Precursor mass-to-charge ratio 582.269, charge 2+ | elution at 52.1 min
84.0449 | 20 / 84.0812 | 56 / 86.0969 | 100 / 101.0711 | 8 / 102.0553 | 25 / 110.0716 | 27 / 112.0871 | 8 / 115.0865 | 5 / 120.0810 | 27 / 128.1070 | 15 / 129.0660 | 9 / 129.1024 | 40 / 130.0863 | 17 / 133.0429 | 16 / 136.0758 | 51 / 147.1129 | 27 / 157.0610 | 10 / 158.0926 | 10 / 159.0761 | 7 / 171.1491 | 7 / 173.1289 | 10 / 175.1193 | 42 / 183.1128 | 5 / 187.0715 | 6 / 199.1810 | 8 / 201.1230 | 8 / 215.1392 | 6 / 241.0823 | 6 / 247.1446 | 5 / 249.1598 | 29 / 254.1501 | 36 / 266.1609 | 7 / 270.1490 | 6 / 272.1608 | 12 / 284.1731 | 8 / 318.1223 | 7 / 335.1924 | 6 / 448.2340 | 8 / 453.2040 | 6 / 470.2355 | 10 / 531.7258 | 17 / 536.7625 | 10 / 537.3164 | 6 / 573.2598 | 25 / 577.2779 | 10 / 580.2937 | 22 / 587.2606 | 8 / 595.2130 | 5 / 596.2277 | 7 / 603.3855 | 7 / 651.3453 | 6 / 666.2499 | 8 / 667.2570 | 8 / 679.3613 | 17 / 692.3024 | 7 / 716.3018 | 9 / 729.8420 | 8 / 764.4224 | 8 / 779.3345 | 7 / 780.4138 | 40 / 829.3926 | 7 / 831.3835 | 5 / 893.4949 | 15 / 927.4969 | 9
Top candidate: (ac)-LC(cam)RDELC(cam)R, probability 70%; or other, probability 30%
Fragment assignments:
84.0449 | 20 <imm(E-H2O)> / 84.0812 | 56 <?> / 86.0969 | 100 <imm(L/I)> / 101.0711 | 8 <?> / 102.0553 | 25 <imm(E)> / 110.0716 | 27 <?> / 112.0871 | 8 <imm(R-NH3)> / 115.0865 | 5 <?> / 120.0810 | 27 <?> / 128.1070 | 15 <a1> / 129.0660 | 9 <?> / 129.1024 | 40 <?> / 130.0863 | 17 <?> / 133.0429 | 16 <imm(C(cam))> / 136.0758 | 51 <?> / 147.1129 | 27 <?> / 157.0610 | 10 <?> / 158.0926 | 10 <y1-NH3> / 159.0761 | 7 <?> / 171.1491 | 7 <?> / 173.1289 | 10 <?> / 175.1193 | 42 <y1> / 183.1128 | 5 <?> / 187.0715 | 6 <?> / 199.1810 | 8 <?> / 201.1230 | 8 <?> / 215.1392 | 6 <?> / 241.0823 | 6 <?> / 247.1446 | 5 <?> / 249.1598 | 29 <?> / 254.1501 | 36 <?> / 266.1609 | 7 <?> / 270.1490 | 6 <?> / 272.1608 | 12 <?> / 284.1731 | 8 <?> / 318.1223 | 7 <y2-NH3> / 335.1924 | 6 <?> / 448.2340 | 8 <y3> / 453.2040 | 6 <?> / 470.2355 | 10 <?> / 531.7258 | 17 <?> / 536.7625 | 10 <?> / 537.3164 | 6 <?> / 573.2598 | 25 <parent-H2O(2+)> / 577.2779 | 10 <y4> / 580.2937 | 22 <?> / 587.2606 | 8 <b4> / 595.2130 | 5 <?> / 596.2277 | 7 <?> / 603.3855 | 7 <?> / 651.3453 | 6 <?> / 666.2499 | 8 <?> / 667.2570 | 8 <?> / 679.3613 | 17 <?> / 692.3024 | 7 <y5> / 716.3018 | 9 <b5> / 729.8420 | 8 <?> / 764.4224 | 8 <?> / 779.3345 | 7 <?> / 780.4138 | 40 <?> / 829.3926 | 7 <b6> / 831.3835 | 5 <y6-NH3> / 893.4949 | 15 <?> / 927.4969 | 9 <?>

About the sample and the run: Sample organism: Homo sapiens. Sample details: material: wound fluid; clinical group: fingertip amputation wound; treatment: silicone finger cap. Protein digestion was performed with trypsin. The mass spectrometer was Q Exactive HF.